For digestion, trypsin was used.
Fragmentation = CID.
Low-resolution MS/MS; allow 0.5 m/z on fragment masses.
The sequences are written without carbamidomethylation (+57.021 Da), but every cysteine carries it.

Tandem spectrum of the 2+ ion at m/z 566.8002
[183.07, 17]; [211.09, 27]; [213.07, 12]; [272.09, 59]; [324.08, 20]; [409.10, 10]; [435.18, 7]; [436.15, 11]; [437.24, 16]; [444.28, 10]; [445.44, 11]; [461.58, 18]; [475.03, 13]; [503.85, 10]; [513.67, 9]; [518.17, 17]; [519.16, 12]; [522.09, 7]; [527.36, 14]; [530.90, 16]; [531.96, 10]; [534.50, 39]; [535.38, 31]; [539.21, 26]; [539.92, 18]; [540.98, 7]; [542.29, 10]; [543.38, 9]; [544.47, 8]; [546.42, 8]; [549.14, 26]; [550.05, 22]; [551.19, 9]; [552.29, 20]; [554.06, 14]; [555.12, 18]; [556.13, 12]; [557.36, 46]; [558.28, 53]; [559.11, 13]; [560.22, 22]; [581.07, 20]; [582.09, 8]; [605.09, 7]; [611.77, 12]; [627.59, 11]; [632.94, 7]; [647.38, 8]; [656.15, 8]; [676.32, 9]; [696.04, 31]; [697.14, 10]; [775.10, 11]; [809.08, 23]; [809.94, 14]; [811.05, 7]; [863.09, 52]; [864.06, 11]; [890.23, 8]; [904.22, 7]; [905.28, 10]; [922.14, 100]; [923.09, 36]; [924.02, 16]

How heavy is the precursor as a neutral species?
Computed: 1131.586 Da. Method: (m/z − 1.00728) × 2.

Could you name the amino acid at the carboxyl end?
Lysine [K].

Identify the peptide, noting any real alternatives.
{"PILLDTGEM[+15.9949]K": "99%"}

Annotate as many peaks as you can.
* 581.07 = y5
* 696.04 = y6
* 809.08 = y7
* 922.14 = y8
* 461.58 = y8^2
* 518.17 = y9^2
* 211.09 = b2
* 324.08 = b3
* 437.24 = b4
* 552.29 = b5
* 904.22 = y8-H2O
* 905.28 = y8-NH3
* 183.07 = a2
* 409.10 = a4
* 557.36 = parent-H2O^2
* 582.09 = y5 13C
* 697.14 = y6 13C
* 809.94 = y7 13C
* 923.09 = y8 13C

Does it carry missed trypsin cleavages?
Zero missed sites.

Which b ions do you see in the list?
b2, b3, b4 and b5.

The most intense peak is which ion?
You are looking at y8 at m/z 922.14, which corresponds to the last 8 residues (LLDTGEMK), charge 1+.

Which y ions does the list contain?
y5, y6, y7, y8 and y9.